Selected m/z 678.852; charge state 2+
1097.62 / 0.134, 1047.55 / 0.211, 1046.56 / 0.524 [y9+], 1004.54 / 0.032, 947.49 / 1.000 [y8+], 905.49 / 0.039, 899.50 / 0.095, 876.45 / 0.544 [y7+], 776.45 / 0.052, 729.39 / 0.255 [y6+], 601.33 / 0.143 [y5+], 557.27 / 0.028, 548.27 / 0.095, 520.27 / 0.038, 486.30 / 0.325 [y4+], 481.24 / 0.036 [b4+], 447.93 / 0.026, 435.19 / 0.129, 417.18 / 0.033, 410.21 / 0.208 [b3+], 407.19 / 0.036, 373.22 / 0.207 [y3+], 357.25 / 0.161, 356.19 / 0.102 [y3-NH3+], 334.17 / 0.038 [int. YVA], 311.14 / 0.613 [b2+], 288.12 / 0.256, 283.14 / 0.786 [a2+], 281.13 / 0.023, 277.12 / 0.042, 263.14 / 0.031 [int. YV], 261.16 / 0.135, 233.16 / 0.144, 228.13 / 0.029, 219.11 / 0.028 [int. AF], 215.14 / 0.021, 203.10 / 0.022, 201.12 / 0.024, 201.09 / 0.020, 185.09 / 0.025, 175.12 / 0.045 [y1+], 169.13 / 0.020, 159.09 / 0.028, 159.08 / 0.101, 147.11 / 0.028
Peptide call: FYVAFQDLPTR [99%]
Modifications: none
Molecular formula: C65H93N15O17
Bonds covered: 8 of 10
Taxon: Homo sapiens
Specificity: one end was not made by the enzyme
Order not shown by the fragments: F1-Y2, P9-T10

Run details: Sample species: Homo sapiens. Conditions of this sample: strain: HCT116; material: cells; treatment: doxorubicin and biotin; dose: doxorubicin 1 µM; biotin 50 µM; time: 24 h; medium: McCoy's 5A with dialyzed FBS; extract: streptavidin enrichment of biotinylated proteins. Proteins were cut into peptides with trypsin. Acquired on Q Exactive. The peak lists were processed by MaxQuant, which moves fragments of known charge to their 1+ m/z.